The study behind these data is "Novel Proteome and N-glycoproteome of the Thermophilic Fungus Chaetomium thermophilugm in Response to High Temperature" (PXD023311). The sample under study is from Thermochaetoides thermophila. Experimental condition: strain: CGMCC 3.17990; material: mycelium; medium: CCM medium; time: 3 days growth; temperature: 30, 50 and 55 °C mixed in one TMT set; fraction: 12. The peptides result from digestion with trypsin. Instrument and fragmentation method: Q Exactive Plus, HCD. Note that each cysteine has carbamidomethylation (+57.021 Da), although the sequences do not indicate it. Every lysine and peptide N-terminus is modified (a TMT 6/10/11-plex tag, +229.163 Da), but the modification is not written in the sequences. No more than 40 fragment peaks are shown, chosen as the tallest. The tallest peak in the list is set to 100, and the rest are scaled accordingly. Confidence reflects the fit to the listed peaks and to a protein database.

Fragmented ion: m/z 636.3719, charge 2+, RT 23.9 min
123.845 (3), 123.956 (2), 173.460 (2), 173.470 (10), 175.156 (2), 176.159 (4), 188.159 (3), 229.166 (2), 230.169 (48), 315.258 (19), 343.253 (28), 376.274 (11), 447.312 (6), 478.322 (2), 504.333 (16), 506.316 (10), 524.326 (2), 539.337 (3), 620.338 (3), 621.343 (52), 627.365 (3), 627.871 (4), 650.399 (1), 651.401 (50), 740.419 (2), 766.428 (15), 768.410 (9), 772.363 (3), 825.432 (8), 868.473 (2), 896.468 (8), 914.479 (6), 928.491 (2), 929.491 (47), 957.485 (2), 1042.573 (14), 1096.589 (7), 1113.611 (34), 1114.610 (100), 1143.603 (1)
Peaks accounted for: {"y1 +K": 376.274, "y2 +A": 447.312, "y3 +G": 504.333, "y4 +F": 651.401, "y5 +D": 766.428, "y6 +Y": 929.491, "b1 +I": 343.253, "b2 +Y": 506.316, "b3 +D": 621.343, "b4 +F": 768.410, "b5 +G": 825.432, "b6 +A": 896.468, "a1": 315.258, "a2": 478.322, "a4": 740.419, "a6": 868.473, "prec-H2O++": 627.365, "intact tag": 230.169, "prec-H2O++ iso1": 627.871}
Proposed sequence: IYDFGAK
Estimated confidence: 99%
Modified residues: only the fixed ones | Molecular formula: C55[13C]8H96N10[15N]2O15 | Precursor mass error: -2.7 ppm | Bond coverage: 6 of 6 | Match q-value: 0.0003 | Neutral mass: 1270.729 Da | Order taken from the database: none